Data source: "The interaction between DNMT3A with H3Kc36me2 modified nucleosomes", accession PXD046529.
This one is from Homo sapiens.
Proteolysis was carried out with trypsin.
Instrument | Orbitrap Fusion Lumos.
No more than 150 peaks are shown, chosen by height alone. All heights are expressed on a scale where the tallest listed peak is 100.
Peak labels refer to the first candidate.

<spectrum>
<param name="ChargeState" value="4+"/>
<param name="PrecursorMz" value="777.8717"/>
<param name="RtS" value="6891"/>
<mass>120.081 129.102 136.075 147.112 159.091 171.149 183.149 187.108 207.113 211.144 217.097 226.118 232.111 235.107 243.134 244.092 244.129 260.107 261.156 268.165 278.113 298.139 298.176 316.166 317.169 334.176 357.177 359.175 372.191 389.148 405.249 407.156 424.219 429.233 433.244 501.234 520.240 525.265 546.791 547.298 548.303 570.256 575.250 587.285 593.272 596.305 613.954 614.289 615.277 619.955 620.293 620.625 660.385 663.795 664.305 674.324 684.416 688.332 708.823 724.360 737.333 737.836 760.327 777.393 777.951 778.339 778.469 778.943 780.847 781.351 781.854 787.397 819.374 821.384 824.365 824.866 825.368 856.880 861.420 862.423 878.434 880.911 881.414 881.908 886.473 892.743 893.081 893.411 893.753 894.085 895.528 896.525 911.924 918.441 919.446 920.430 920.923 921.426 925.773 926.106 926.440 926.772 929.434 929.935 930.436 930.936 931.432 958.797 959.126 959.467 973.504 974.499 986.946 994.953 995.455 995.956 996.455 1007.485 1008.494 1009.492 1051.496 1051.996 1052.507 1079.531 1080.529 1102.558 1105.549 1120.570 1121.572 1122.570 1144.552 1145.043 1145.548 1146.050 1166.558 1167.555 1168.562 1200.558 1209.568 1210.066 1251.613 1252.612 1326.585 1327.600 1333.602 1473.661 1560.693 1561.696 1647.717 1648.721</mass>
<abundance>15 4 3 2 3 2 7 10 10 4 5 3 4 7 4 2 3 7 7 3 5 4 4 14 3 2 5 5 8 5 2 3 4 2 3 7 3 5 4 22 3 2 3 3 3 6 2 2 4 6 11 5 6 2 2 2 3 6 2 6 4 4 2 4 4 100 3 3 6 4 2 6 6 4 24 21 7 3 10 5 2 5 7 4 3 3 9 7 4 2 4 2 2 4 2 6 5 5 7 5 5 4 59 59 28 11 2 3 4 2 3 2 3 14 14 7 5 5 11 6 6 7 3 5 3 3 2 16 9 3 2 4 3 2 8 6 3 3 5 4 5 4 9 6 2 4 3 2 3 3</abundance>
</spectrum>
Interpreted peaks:
147.112 → y_1
261.156 → y_2
424.219 → y_3
525.265 → y_4
596.305 → y_5
724.360 → y_6
861.420 → y_7
1008.494 → y_8
1079.531 → y_9
1166.558 → y_10
1326.585 → y_11
663.795 → y_11^2
1473.661 → y_12
737.333 → y_12^2
1560.693 → y_13
780.847 → y_13^2
1647.717 → y_14
824.365 → y_14^2
880.911 → y_15^2
929.434 → y_16^2
619.955 → y_16^3
994.953 → y_17^2
1051.496 → y_18^2
1144.552 → y_19^2
892.743 → y_22^3
925.773 → y_23^3
958.797 → y_24^3
235.107 → b_2
334.176 → b_3
433.244 → b_4
593.272 → b_5
821.384 → b_7
1007.485 → b_8
1120.570 → b_9
1251.613 → b_10
129.102 → y_1-H2O
244.129 → y_2-NH3
920.430 → y_16-H2O^2
1200.558 → y_20-NH3^2
217.097 → b_2-H2O
316.166 → b_3-H2O
674.324 → b_6-H2O
1102.558 → b_9-H2O
207.113 → a_2
405.249 → a_4
183.149 → int PL-CO
187.108 → int SV
211.144 → int PL
232.111 → int VC[Carbamidomethyl]-CO
260.107 → int VC[Carbamidomethyl]
278.113 → int YN
298.176 → int PLS
359.175 → int VVC[Carbamidomethyl]
389.148 → int C[Carbamidomethyl]VE
429.233 → int EK[Carboxymethyl]L
575.250 → int C[Carbamidomethyl]VEK[Carboxymethyl]
120.081 → immonium F
136.075 → immonium Y
317.169 → b_3-H2O 13C
620.293 → y_16^3 13C
620.625 → y_16^3 13C2
737.836 → y_12^2 13C
781.351 → y_13^2 13C
781.854 → y_13^2 13C2
824.866 → y_14^2 13C
825.368 → y_14^2 13C2
862.423 → y_7 13C
881.414 → y_15^2 13C
881.908 → y_15^2 13C2
926.106 → y_23^3 13C
926.440 → y_23^3 13C2
926.772 → y_23^3 13C3
929.935 → y_16^2 13C
930.436 → y_16^2 13C2
930.936 → y_16^2 13C3
959.126 → y_24^3 13C
959.467 → y_24^3 13C2
995.455 → y_17^2 13C
995.956 → y_17^2 13C2
996.455 → y_17^2 13C3
1009.492 → y_8 13C
1051.996 → y_18^2 13C
1052.507 → y_18^2 13C2
1080.529 → y_9 13C
1121.572 → b_9 13C
1122.570 → b_9 13C2
1167.555 → y_10 13C
1168.562 → y_10 13C2
1252.612 → b_10 13C
1561.696 → y_13 13C
1648.721 → y_14 13C
Best hit: FSVVC[Carbamidomethyl]VEK[Carboxymethyl]LMPLSSFC[Carbamidomethyl]SAFHQATYNK
Confidence: likely, 75%